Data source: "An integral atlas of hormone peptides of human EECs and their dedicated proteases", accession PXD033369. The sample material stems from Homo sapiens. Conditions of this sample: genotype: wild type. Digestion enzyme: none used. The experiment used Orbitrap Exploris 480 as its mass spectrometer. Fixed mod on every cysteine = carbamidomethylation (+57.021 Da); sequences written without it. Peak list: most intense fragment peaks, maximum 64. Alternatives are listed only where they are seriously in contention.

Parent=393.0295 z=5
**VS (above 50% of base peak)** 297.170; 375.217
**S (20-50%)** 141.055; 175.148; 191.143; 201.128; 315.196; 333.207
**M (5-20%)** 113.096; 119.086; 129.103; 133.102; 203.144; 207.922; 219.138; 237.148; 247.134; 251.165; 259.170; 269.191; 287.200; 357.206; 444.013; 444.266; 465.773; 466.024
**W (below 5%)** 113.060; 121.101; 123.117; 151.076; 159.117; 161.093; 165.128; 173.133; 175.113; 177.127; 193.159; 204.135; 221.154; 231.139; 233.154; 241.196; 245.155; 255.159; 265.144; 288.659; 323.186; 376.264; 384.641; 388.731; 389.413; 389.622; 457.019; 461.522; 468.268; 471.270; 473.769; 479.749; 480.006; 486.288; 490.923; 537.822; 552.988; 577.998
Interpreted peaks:
204.135 y2+
288.659 y5++
473.769 y8++
537.822 y9++
129.103 y1-H2O+
161.093 a2+
389.622 precursor-NH3^5
Candidates, best first:
- TSSSRAVVVKKIETRDGK, 0.60